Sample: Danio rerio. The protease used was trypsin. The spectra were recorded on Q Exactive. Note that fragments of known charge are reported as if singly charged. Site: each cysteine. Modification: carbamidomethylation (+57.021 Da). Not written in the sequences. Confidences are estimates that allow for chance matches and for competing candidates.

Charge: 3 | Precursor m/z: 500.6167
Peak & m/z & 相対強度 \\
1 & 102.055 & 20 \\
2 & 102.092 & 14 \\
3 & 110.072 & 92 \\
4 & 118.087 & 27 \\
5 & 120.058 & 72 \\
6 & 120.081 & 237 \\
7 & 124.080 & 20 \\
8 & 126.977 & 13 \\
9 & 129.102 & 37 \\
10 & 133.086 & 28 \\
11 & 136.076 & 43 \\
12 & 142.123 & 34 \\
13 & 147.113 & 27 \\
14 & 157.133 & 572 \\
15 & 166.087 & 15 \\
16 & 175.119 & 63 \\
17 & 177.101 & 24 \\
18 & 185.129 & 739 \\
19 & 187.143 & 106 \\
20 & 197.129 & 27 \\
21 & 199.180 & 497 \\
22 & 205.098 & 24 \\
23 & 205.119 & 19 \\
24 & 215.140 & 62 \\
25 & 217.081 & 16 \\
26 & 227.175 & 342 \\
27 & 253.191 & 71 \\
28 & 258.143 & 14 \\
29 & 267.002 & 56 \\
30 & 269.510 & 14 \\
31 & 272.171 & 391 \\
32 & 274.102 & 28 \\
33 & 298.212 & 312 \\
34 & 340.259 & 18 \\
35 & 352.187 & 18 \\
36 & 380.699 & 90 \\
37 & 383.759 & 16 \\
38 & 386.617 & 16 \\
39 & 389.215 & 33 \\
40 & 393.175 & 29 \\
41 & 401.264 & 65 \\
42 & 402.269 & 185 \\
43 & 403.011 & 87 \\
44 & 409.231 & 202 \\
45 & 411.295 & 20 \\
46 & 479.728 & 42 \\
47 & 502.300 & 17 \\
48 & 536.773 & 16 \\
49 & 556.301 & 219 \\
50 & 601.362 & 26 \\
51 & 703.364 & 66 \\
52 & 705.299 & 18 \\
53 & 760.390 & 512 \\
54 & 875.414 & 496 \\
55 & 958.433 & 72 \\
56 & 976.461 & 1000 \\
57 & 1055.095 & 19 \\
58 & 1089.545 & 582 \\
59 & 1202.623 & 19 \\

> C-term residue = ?
The residue is arginine (R).

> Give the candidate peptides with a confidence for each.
{"IALLLTDGFFHPR": "99%"}

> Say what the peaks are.
y_1 +R at 175.12, y_2 +P at 272.17, y_3 +H at 409.23, y_3^2 at 205.12, y_4 +F at 556.30, y_5 +F at 703.36, y_5^2 at 352.19, y_6 +G at 760.39, y_6^2 at 380.70, y_7 +D at 875.41, y_8 +T at 976.46, y_9 +L at 1089.55, y_10 +L at 1202.62, b_2 +IA at 185.13, b_3 +L at 298.21, b_4 +L at 411.30, y_8-H2O^2 at 479.73, a_2 at 157.13, internal-GF-CO at 177.10, internal-LT-CO at 187.14, internal-LT-H2O at 197.13, internal-LL-CO at 199.18, internal-GF at 205.10, internal-LT at 215.14, internal-TD at 217.08, internal-LL at 227.18, internal-TDG at 274.10, internal-LLL at 340.26, immonium H at 110.07, immonium F at 120.08

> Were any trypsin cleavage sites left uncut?
Count: 0.

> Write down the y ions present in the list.
y1, y2, y3, y4, y5, y6, y7, y8, y9 and y10.